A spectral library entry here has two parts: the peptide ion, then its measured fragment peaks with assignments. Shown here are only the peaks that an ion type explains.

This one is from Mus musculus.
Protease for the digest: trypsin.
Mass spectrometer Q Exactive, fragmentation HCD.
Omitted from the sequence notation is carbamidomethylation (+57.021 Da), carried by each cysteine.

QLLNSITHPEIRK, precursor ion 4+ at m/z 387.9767
(642.393 : 100)[y5] (239.114 : 55)[internal TH] (440.753 : 32)[y7^2] (110.072 : 26)[Imm-H] (321.700 : 23)[y5^2] (224.139 : 16)[b2-18] (416.298 : 16)[y3] (129.102 : 16)[y1-18]
(390.229 : 14)[y6^2] (589.320 : 12)[y10-17^2] (214.155 : 11)[a2] (337.223 : 9)[b3-18] (538.299 : 9)[b5-18] (355.235 : 8)[b3] (147.113 : 8)[y1] (242.149 : 8)[b2]
(540.812 : 7)[y9^2] (211.121 : 7)[internal TH-28] (497.295 : 6)[y8^2] (228.134 : 5)[internal LN] (539.286 : 5)[b5-17] (130.086 : 4)[y1-17] (779.452 : 4)[y6] (225.124 : 4)[b2-17]
(202.083 : 4)[internal NS] (545.343 : 4)[y4] (221.104 : 4)[internal TH-18] (315.167 : 4)[internal LNS] (625.371 : 4)[y5-17]
ID confidence: confident, 99%

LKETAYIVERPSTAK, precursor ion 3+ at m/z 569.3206
(129.102 : 100)[y1-18] (732.887 : 27)[y13^2] (887.493 : 16)[y8] (136.076 : 15)[Imm-Y] (668.366 : 15)[y12^2] (1000.577 : 11)[y9] (531.626 : 10)[y14^3] (242.186 : 10)[b2]
(147.113 : 9)[y1] (723.881 : 9)[y13-18^2] (582.323 : 9)[y10^2] (617.842 : 8)[y11^2] (788.425 : 7)[y7] (130.086 : 7)[y1-17] (302.134 : 6)[internal ETA] (284.124 : 6)[internal ETA-18]
(796.934 : 5)[y14^2] (1163.635 : 5)[y10] (371.228 : 5)[b3] (503.282 : 4)[y5] (659.384 : 4)[y6] (286.139 : 4)[internal PST] (225.159 : 4)[b2-17] (218.150 : 3)[y2]
(465.198 : 3)[internal ETAY] (336.155 : 3)[internal TAY] (500.796 : 2)[y9^2] (268.129 : 2)[internal PST-18] (102.055 : 2)[Imm-E] (706.375 : 2)[b6]
ID confidence: confident, 99%

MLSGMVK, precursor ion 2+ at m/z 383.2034
(217.137 : 100)[a2] (521.276 : 62)[y5] (104.053 : 50)[Imm-M] (129.102 : 44)[y1-18] (147.113 : 43)[y1] (634.357 : 37)[y6] (276.101 : 31)[internal SGM] (130.086 : 29)[y1-17]
(246.181 : 24)[y2] (245.131 : 10)[b2] (434.246 : 10)[y4] (375.171 : 9)[internal SGMV] (616.341 : 7)[y6-18] (209.115 : 7)[y4-17^2] (389.183 : 6)[b4] (503.262 : 4)[y5-18]
ID confidence: confident, 99%

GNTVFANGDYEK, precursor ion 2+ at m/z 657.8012
(943.414 : 100)[y8] (255.109 : 67)[b3-18] (273.118 : 42)[b3] (172.072 : 41)[b2] (129.102 : 37)[y1-18] (796.347 : 30)[y7] (120.081 : 28)[Imm-F] (173.129 : 28)[internal TV-28]
(725.310 : 26)[y6] (439.220 : 25)[y3] (354.178 : 24)[b4-18] (147.113 : 23)[y1] (201.124 : 18)[internal TV] (130.087 : 16)[y1-17] (1042.478 : 15)[y9] (611.267 : 14)[y5]
(183.114 : 13)[internal TV-18] (136.077 : 12)[Imm-Y] (372.189 : 12)[b4] (245.125 : 9)[a3]
ID confidence: confident, 99%

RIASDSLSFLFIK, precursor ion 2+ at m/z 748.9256
(120.081 : 100)[Imm-F] (1237.655 : 47)[b11] (147.113 : 46)[y1] (977.506 : 44)[b9] (1090.587 : 44)[b10] (260.197 : 35)[y2] (480.253 : 30)[b9-18^2] (129.103 : 28)[y1-18]
(130.087 : 24)[y1-17] (407.267 : 22)[y3] (812.427 : 21)[b8-18] (406.715 : 17)[b8-18^2] (1350.753 : 17)[b12] (830.435 : 16)[b8] (543.289 : 15)[b5] (1062.592 : 14)[a10]
(545.796 : 11)[b10^2] (233.165 : 10)[internal FL-28] (1209.654 : 10)[y11-18] (261.160 : 9)[internal FL] (1322.745 : 6)[y12-18] (740.411 : 6)[p-17^2] (415.722 : 5)[b8^2] (949.512 : 5)[a9]
(520.352 : 5)[y4] (743.397 : 5)[b7] (489.259 : 4)[b9^2] (235.108 : 4)[internal SF] (201.124 : 4)[internal SL]
ID confidence: confident, 99%

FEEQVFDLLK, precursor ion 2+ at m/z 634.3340
(120.081 : 100)[Imm-F] (249.123 : 51)[a2] (277.118 : 25)[b2] (147.113 : 16)[y1] (991.539 : 15)[y8] (129.102 : 15)[y1-18] (734.439 : 12)[y6] (373.282 : 10)[y3]
(488.306 : 9)[y4] (973.525 : 8)[y8-18] (130.086 : 7)[y1-17] (376.188 : 7)[internal FDL] (862.499 : 6)[y7] (260.197 : 5)[y2] (406.162 : 5)[b3] (102.056 : 5)[Imm-E]
ID confidence: confident, 99%